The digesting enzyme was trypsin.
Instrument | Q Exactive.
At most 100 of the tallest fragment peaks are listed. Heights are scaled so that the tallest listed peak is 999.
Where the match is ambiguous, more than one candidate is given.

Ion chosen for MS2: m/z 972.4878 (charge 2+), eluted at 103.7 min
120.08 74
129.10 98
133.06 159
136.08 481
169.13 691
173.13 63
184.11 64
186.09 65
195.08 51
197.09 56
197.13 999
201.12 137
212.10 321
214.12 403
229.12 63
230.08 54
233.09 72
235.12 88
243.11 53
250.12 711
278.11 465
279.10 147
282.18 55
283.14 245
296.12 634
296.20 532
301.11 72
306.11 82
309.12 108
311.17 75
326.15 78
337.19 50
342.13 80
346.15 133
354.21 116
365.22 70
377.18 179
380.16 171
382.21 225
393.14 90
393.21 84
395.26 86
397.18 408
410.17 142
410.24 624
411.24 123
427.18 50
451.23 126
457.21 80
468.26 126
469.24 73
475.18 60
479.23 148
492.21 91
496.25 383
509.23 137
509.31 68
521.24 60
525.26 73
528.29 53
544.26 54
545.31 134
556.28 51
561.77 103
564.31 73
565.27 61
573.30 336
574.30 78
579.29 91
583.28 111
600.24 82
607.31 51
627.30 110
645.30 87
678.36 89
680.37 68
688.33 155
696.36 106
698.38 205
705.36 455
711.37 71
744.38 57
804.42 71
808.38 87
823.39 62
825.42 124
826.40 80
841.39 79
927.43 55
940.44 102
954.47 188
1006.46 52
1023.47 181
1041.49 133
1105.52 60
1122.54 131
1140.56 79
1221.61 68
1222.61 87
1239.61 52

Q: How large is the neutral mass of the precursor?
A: Neutral mass = 2 × (m/z − 1.00728) = 1942.961 Da.

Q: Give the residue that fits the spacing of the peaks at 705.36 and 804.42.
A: The distance between the peaks is 99.06, which fits the residue mass of valine (V), 99.07.

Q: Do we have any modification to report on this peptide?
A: The answer is no.

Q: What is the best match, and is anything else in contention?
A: NPNAVSLEDTVVPVVNYN [0.99]

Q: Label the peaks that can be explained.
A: 133.06 = y1; 136.08 = imm(Y); 184.11 = a2; 195.08 = b2-NH3; 212.10 = b2; 278.11 = y2-H2O; 279.10 = y2-NH3; 283.14 = internal PNA; 296.12 = y2; 296.20 = internal VVP; 309.12 = b3-NH3; 326.15 = b3; 377.18 = internal VNY; 380.16 = b4-NH3; 382.21 = internal PNAV; 393.14 = y3-NH3; 395.26 = internal VVPV; 397.18 = b4; 410.17 = y3; 410.24 = internal PVVN; 468.26 = a5; 469.24 = internal PNAVS; 479.23 = b5-NH3; 492.21 = y4-NH3; 496.25 = b5; 509.23 = y4; 565.27 = b6-H2O; 573.30 = internal PVVNY; 583.28 = b6; 678.36 = b7-H2O; 688.33 = y6-NH3; 696.36 = b7; 705.36 = y6; 804.42 = y7; 808.38 = b8-NH3; 825.42 = b8; 940.44 = b9; 1023.47 = b10-H2O; 1041.49 = b10; 1122.54 = b11-H2O; 1140.56 = b11; 1221.61 = b12-H2O; 1222.61 = b12-NH3; 1239.61 = b12

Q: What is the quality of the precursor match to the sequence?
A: Calculated m/z 972.4891 implies an error of -1.3 ppm.

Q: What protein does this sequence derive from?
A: Dipeptidyl-peptidase 5 (AFUA_2G09030, P0C959, Aspergillus fumigatus), residues 704 to 721.